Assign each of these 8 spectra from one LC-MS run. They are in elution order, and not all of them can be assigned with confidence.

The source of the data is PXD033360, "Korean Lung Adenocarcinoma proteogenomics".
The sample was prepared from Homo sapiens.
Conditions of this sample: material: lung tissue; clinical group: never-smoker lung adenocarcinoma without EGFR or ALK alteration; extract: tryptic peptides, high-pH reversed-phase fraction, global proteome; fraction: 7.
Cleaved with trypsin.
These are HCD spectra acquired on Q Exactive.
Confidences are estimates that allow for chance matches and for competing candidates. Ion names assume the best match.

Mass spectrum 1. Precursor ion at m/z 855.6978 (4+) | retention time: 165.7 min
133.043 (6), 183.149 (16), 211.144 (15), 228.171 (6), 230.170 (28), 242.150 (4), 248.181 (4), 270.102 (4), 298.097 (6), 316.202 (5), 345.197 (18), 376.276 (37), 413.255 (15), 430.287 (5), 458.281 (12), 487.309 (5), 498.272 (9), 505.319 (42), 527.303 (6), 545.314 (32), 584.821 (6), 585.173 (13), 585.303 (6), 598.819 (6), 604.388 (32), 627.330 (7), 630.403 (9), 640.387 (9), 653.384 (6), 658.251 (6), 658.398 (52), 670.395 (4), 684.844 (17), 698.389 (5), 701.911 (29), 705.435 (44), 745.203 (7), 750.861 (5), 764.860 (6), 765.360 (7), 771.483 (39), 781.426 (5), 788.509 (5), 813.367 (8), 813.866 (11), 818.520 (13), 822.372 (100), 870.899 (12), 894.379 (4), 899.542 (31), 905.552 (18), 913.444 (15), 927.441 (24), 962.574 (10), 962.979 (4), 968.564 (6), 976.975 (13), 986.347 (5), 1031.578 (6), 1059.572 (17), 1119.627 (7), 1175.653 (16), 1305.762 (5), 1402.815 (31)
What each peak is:
y1 376.276
y2 505.319
y3 604.388
y4 705.435
y5 818.520
y6 905.552
y7 962.574
b1 345.197
b2 458.281
b3 545.314
b4 658.398
b5 771.483
b6 899.542
b7 1059.572
b8^2 598.819
b9^2 627.330
b10^2 684.844
b11^2 764.860
b12^2 822.372
b13^2 870.899
b14^2 927.441
b15^2 976.975
y2-H2O 487.309
y10-CH4SO 1305.762
y11-CH4SO 1402.815
b3-H2O 527.303
b4-H2O 640.387
b12-H2O^2 813.367
b12-NH3^2 813.866
a2 430.287
a4 630.403
a7 1031.578
internal PL-CO 183.149
internal PL 211.144
internal LQ 242.150
internal C(cam)H-CO 270.102
internal C(cam)H 298.097
immonium C(cam) 133.043
whole tag 230.170
b11^2 iso1 765.360
What it could be:
1. (tmt)-DISILQC(cam)HGDC(cam)DPLVPLM(ox)FGSLTVEK(tmt) via the M+1 peak [0.80]
2. (tmt)-DISILQC(cam)HGDC(cam)DPLVP(ox)LMFGSLTVEK(tmt) via the M+1 peak [0.10]

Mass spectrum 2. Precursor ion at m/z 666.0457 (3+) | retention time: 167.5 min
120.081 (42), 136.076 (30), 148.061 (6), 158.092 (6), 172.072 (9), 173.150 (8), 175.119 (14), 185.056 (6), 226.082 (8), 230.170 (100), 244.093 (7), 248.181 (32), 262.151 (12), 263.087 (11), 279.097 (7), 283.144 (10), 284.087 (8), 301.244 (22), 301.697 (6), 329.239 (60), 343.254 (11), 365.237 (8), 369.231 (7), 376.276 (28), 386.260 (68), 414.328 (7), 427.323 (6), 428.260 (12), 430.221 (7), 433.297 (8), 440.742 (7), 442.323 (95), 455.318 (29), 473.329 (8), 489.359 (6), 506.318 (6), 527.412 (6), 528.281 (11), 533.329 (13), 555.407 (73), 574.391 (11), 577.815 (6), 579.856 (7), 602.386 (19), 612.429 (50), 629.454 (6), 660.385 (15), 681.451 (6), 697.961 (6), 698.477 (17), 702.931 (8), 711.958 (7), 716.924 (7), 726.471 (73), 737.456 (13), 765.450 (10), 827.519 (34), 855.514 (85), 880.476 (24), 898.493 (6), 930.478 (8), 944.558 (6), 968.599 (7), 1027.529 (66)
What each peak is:
y1 148.061
y2 263.087
y5 930.478
y6 1027.529
b1 329.239
b2 442.323
b3 555.407
b4 612.429
b5 726.471
b6 855.514
b7 968.599
b9^2 711.958
a1 301.244
a2 414.328
a3 527.412
a5 698.477
a6 827.519
internal GN 172.072
internal NE-H2O 226.082
internal NE 244.093
internal YD 279.097
internal PK(tmt)-CO 427.323
internal PK(tmt) 455.318
internal PK(tmt)F 602.386
internal PK(tmt)FY 765.450
internal PK(tmt)FYD 880.476
immonium F 120.081
immonium Y 136.076
whole tag 230.170
What it could be:
1. (tmt)-VILGNELPK(tmt)FYDE via the M+1 peak [0.99]
Chemical formula: C88[13C]8H149N17[15N]2O26; Calculated monoisotopic mass: 1994.1130 Da; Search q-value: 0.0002

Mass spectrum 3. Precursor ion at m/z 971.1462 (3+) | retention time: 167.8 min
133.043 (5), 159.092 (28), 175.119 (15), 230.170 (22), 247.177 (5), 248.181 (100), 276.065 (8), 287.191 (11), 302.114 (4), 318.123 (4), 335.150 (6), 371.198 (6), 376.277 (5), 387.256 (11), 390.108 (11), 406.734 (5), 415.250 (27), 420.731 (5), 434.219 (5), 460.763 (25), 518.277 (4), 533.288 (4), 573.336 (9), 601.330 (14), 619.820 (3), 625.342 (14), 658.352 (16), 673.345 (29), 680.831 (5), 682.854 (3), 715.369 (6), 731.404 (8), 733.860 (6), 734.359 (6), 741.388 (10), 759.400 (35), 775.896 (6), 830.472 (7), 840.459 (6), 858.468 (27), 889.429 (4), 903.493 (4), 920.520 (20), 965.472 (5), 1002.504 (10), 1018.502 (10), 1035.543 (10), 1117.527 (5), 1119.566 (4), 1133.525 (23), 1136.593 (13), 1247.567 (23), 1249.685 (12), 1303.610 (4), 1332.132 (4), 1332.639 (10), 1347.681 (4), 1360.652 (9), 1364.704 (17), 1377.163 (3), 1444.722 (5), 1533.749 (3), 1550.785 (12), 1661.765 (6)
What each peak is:
y1 175.119
y2 335.150
b1 287.191
b2 415.250
b3 601.330
b4 658.352
b5 759.400
b6 858.468
b7 1018.502
b8 1133.525
y2-NH3 318.123
b5-H2O 741.388
b6-H2O 840.459
a2 387.256
a3 573.336
a5 731.404
a6 830.472
immonium C(cam) 133.043
immonium W 159.092
whole tag 230.170
What it could be:
1. (tmt)-GQWGTVC(cam)DDGWDIK(tmt)DVAVLC(cam)R via the M+3 peak [0.90]
Chemical formula: C121[13C]8H200N32[15N]2O38S2; Calculated monoisotopic mass: 2907.4413 Da; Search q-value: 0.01

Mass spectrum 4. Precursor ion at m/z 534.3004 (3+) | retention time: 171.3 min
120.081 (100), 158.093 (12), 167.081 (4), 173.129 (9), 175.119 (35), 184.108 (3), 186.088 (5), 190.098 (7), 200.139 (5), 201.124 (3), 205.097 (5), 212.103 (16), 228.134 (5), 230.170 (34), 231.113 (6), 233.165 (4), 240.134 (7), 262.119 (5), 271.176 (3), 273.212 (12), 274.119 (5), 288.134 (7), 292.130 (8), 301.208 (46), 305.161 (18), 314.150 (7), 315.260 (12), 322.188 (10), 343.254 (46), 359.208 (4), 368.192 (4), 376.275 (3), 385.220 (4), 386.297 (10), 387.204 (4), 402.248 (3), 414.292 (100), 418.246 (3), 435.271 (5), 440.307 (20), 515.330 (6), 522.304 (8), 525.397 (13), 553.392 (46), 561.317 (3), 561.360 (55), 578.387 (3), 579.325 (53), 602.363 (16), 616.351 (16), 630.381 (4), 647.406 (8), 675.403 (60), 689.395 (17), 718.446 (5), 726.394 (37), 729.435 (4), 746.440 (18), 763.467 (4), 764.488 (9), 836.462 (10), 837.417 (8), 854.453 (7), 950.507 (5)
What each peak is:
y1 175.119
y2 322.188
y3 435.271
y4 522.304
y5 579.325
y6 726.394
y7 854.453
b1 301.208
b2 414.292
b3 561.360
b4 675.403
b5 746.440
y1-NH3 158.093
y2-NH3 305.161
y3-NH3 418.246
y5-H2O 561.317
a1 273.212
a2 386.297
a4 647.406
a5 718.446
internal SI-CO 173.129
internal NA 186.088
internal SI 201.124
internal FG 205.097
internal FN 262.119
internal FGS-H2O 274.119
internal FGS 292.130
immonium F 120.081
whole tag 230.170
What it could be:
1. (tmt)-ALFNAQFGSIFR via the M+1 peak [0.99]
Chemical formula: C73[13C]4H115N18[15N]O18; Calculated monoisotopic mass: 1598.8772 Da; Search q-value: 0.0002

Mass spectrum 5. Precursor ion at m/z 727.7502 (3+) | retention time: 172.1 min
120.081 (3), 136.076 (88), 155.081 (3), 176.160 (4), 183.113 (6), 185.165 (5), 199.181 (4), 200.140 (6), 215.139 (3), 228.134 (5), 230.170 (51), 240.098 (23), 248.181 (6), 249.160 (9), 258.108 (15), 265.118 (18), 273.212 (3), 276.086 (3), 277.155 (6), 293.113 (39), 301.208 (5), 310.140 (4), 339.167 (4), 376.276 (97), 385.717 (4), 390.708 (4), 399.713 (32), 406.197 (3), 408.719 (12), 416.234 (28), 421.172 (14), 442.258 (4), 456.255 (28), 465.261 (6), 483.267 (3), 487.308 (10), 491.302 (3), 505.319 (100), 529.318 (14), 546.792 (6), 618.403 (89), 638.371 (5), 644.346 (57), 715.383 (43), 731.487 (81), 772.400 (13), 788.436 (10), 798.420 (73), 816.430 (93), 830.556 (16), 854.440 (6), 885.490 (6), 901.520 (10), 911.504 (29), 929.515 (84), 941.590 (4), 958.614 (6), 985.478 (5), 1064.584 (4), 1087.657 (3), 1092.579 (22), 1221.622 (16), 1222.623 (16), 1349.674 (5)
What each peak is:
y1 376.276
y2 505.319
y3 618.403
y4 731.487
y5 830.556
y6 958.614
y7 1087.657
b1 301.208
b2 416.234
b3 529.318
b4 644.346
b5 715.383
b6 816.430
b7 929.515
b8 1092.579
b9 1221.622
b10 1349.674
y2-H2O 487.308
y6-NH3 941.590
b6-H2O 798.420
b7-H2O 911.504
a1 273.212
a6 788.436
a7 901.520
a8 1064.584
internal QV-CO 200.140
internal TL 215.139
internal QV 228.134
internal EQ-H2O 240.098
internal LY-CO 249.160
internal EQ 258.108
internal YE-CO 265.118
internal LY 277.155
internal YE 293.113
internal LYE 406.197
internal YEQ 421.172
immonium Y 136.076
whole tag 230.170
b9 iso1 1222.623
What it could be:
1. (tmt)-ADIDATLYEQVILEK(tmt) via the M+2 peak [0.99]
Chemical formula: C93[13C]8H165N19[15N]2O31; Calculated monoisotopic mass: 2178.2189 Da; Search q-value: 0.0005

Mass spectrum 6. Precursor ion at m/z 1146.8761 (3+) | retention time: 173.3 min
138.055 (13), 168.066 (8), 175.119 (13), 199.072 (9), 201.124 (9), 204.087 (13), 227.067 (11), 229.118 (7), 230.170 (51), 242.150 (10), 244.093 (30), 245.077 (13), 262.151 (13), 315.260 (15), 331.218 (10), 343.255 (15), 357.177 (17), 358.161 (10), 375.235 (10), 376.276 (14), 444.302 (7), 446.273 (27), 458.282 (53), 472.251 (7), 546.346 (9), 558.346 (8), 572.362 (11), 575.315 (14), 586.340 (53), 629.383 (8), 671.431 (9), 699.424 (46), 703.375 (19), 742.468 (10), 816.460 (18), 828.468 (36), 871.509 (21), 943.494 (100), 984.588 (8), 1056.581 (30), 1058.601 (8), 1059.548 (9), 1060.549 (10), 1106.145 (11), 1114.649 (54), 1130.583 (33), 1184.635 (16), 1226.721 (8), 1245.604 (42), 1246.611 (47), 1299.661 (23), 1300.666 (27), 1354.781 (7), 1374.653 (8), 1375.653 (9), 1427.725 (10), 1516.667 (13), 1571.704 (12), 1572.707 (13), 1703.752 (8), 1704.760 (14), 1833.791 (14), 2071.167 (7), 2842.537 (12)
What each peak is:
y1 175.119
y2 262.151
y3 375.235
y4 446.273
y5 575.315
y6 703.375
y7 816.460
y9 1059.548
y10 1130.583
y11 1245.604
y12 1374.653
b1 343.255
b2 458.282
b3 586.340
b4 699.424
b5 828.468
b6 943.494
b7 1056.581
b8 1184.635
b9 1299.661
b10 1427.725
y15-CH4SO 1703.752
a1 315.260
a3 558.346
a4 671.431
internal LS 201.124
internal ED-H2O 227.067
internal DL 229.118
internal QI 242.150
internal DQ 244.093
internal ED 245.077
internal DQI 357.177
internal IED 358.161
whole tag 230.170
y9 iso1 1060.549
y11 iso1 1246.611
b9 iso1 1300.666
y12 iso1 1375.653
y15-CH4SO iso1 1704.760
What it could be:
1. (tmt)-IDQIEDLQDQLEDM(ox)MEDANEIQEALSR via the M+2 peak [0.60]
2. (tmt)-IDQIEDLQDQLEDMM(ox)EDANEIQEALSR via the M+2 peak [0.40]

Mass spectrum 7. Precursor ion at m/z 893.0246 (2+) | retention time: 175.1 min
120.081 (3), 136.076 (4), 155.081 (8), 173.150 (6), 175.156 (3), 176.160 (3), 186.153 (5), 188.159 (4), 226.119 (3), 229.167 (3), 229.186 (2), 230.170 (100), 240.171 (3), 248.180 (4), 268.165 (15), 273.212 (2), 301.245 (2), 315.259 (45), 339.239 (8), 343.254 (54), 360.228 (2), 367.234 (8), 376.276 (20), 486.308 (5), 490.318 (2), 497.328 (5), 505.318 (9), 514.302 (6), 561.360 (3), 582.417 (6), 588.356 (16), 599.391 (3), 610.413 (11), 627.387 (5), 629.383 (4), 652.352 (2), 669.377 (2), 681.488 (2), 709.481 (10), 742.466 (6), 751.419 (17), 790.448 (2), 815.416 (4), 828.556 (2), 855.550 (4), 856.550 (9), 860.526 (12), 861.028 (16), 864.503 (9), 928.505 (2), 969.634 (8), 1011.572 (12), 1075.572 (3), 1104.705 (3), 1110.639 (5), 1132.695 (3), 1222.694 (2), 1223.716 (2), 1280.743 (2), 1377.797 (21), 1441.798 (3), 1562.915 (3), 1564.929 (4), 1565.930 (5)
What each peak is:
y1 376.276
y2 505.318
y3 652.352
y4 815.416
y5 928.505
y6 1075.572
y10 1441.798
b1 343.254
b3 497.328
b4 610.413
b5 709.481
b6 856.550
b7 969.634
b8 1132.695
y3-CH4SO 588.356
y4-CH4SO 751.419
y5-CH4SO 864.503
y6-CH4SO 1011.572
y7-CH4SO 1110.639
y8-CH4SO 1223.716
y9-CH4SO 1280.743
y10-CH4SO 1377.797
a1 315.259
a4 582.417
a5 681.488
a6 828.556
a8 1104.705
prec-CH4SO^2 860.526
internal PGL 268.165
internal LVF 360.228
internal PGLV 367.234
internal PGLVF 514.302
internal PGLVFL 627.387
immonium F 120.081
immonium Y 136.076
whole tag 230.170
prec-CH4SO^2 iso1 861.028
What it could be:
1. (tmt)-LPGLVFLYM(ox)EK(tmt) via the M+1 peak [0.99]
Chemical formula: C80[13C]8H140N14[15N]2O20S; Calculated monoisotopic mass: 1783.0360 Da; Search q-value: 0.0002

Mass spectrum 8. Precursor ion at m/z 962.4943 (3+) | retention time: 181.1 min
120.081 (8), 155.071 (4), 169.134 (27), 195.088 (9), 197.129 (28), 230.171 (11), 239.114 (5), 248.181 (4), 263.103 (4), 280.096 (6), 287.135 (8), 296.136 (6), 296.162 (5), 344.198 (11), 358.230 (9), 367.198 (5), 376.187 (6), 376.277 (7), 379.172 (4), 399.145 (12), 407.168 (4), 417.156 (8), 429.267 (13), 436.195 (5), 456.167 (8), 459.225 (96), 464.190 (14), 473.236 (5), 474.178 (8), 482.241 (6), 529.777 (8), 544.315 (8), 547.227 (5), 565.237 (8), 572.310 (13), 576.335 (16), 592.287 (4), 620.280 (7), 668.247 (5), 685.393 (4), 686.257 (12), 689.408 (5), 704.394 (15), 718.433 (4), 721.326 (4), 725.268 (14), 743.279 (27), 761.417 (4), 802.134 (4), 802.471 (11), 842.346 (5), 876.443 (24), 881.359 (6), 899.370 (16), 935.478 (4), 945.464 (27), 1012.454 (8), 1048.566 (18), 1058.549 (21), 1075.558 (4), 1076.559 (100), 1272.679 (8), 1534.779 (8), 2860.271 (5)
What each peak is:
y2 280.096
y3 417.156
y4 474.178
y6 686.257
y7 743.279
y8 842.346
y9 899.370
y10 1012.454
b1 358.230
b2 429.267
b3 576.335
b4 704.394
b5 761.417
b6 876.443
b8 1076.559
b10 1272.679
b12 1534.779
y3-H2O 399.145
y4-H2O 456.167
y6-H2O 668.247
y7-H2O 725.268
y9-H2O 881.359
b7-H2O 945.464
b8-H2O 1058.549
a8 1048.566
internal PV-CO 169.134
internal GH 195.088
internal PV 197.129
internal HT 239.114
internal FD 263.103
internal GHT 296.136
internal PVF 344.198
internal FDL 376.187
internal PDGH 407.168
internal PVFD 459.225
internal PVFDL 572.310
internal PVFDLL 685.393
immonium F 120.081
whole tag 230.171
What it could be:
1. (tmt)-QAFQGDSIPVFDLLILGVGPDGHTC(cam) [0.99]
Chemical formula: C127[13C]4H202N31[15N]O39S; Calculated monoisotopic mass: 2884.4632 Da; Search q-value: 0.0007; Termini: one end was not made by the enzyme